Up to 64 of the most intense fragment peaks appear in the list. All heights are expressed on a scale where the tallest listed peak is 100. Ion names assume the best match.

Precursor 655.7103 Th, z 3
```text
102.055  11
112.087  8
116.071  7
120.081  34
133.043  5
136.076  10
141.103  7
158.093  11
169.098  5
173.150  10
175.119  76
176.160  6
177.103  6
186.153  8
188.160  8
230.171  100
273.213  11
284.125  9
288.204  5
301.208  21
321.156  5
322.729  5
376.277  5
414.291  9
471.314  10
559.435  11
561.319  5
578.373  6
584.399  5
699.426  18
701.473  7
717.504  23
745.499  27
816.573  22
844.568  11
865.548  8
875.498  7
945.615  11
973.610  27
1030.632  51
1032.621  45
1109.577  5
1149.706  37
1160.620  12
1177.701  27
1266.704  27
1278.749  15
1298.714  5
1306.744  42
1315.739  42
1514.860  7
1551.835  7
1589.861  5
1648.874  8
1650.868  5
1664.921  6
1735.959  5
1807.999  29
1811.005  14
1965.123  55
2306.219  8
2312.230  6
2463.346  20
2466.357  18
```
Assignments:
- y1, 175.119
- y5, 865.548
- y9, 1266.704
- y12, 1551.835
- y13, 1664.921
- b1, 301.208
- b2, 414.291
- b3, 471.314
- b4, 584.399
- b5, 699.426
- b11, 1514.860
- y1-NH3, 158.093
- y2-NH3, 321.156
- a1, 273.213
- p, 1965.123
- imm E, 102.055
- imm R-NH3, 112.087
- imm Y, 136.076
- tag ion, 230.171
Peptide call: [TMT6plex]-ALGLDSANEK[TMT6plex]GLYR
Reliability: firm
Chemical formula: C81[13C]8H147N21[15N]2O26
Calculated monoisotopic mass: 1964.1097 Da
Matched intensity: 38%
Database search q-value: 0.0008
Source protein: Peptidyl-prolyl cis-trans isomerase FKBP5 (FKBP5, Q13451)
Residues: 343-356
Neutral mass: 1964.109 Da
Residues whose order the peaks leave open: S6-E9, K10-G11, L12-Y13

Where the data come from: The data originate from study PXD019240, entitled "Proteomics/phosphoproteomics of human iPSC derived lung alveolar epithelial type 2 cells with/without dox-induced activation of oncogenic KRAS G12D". The sample comes from Homo sapiens. Sample details: strain: iPSC line with NKX2-1 GFP and SFTPC tdTomato reporters; material: iPSC-derived alveolar epithelial type 2 cells; genotype: doxycycline-inducible KRAS G12D in AAVS1; extract: whole proteome; tmt mix: doxycycline vs vehicle. Proteins were digested with trypsin. The experiment used Q Exactive HF-X as its mass spectrometer. The software merged each recognised isotope cluster into one peak at charge 1.